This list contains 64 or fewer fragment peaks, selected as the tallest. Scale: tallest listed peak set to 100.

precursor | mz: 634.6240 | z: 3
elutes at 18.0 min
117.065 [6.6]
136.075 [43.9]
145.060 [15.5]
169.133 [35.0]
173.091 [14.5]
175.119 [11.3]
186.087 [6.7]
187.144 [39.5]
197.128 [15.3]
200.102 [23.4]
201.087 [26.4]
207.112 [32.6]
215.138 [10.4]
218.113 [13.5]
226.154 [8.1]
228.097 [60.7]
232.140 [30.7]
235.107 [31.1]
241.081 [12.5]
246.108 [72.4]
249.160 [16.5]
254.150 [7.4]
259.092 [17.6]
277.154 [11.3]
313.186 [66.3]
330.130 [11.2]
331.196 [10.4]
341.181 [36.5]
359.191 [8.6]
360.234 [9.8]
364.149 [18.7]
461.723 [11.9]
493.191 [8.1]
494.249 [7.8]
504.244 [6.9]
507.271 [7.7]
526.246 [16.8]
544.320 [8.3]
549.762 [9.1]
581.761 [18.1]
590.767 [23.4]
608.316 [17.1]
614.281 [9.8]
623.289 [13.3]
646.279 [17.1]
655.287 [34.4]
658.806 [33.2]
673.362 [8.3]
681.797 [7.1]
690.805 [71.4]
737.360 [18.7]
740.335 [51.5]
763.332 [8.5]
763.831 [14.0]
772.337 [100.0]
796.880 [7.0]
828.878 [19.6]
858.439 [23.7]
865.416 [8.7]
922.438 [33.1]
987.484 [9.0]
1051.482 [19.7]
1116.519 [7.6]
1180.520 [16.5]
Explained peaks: y(1) +R (175.119) | y(2) +G (232.140) | y(3) +K (360.234) | y(4) +M(+15.99) (507.271) | y(5) +T (608.316) | y(6) +E (737.360) | y(7) +Q (865.416) | y(8) +G (922.438) | y(8)²⁺ (461.723) | y(9) +E (1051.482) | y(9)²⁺ (526.246) | y(10) +E (1180.520) | y(10)²⁺ (590.767) | y(11)²⁺ +E (655.287) | y(12)²⁺ +A (690.805) | y(13)²⁺ +Y (772.337) | y(14)²⁺ +I (828.878) | b(2) +SG (145.060) | b(3) +T (246.108) | b(4) +I (359.191) | y(5)-CH4SO (544.320) | y(6)-CH4SO (673.362) | y(8)-CH4SO (858.439) | y(9)-CH4SO (987.484) | y(10)-CH4SO (1116.519) | y(10)-H2O²⁺ (581.761) | y(11)-CH4SO²⁺ (623.289) | y(11)-H2O²⁺ (646.279) | y(12)-CH4SO²⁺ (658.806) | y(12)-H2O²⁺ (681.797) | y(13)-CH4SO²⁺ (740.335) | y(13)-H2O²⁺ (763.332) | y(14)-CH4SO²⁺ (796.880) | b(3)-H2O (228.097) | b(4)-H2O (341.181) | b(5)-H2O (504.244) | a(2) (117.065) | a(3) (218.113) | a(4) (331.196) | int. AE-CO (173.091) | int. GQ (186.087) | int. TI-CO (187.144) | int. TI-H2O (197.128) | int. AE (201.087) | int. YA-CO (207.112) | int. TI (215.138) | int. YA (235.107) | int. EE-H2O (241.081) | int. IY-CO (249.160) | int. EE (259.092) | int. IY (277.154) | int. AEE (330.130) | int. YAE (364.149) | int. YAEE (493.191) | imm(Y) (136.075) | y(13)-H2O²⁺ 13C (763.831)
Candidate peptides:
#1 SGTIYAEEEGQETM(+15.99)KGR: 99%
PTMs: oxidation on M14 | Backbone bonds with an ion: 15 of 16 | Species: Homo sapiens | Precursor neutral mass: 1900.850 Da | Order taken from the database: S1-G2

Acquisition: Material from Homo sapiens was analysed. Experimental condition: material: urine; clinical group: healthy; extract: protein fraction (ultrafiltration retentate, digested); fraction: fraction 6; method: LC-MS/MS, Q Exactive. For these spectra the fragmentation method was HCD.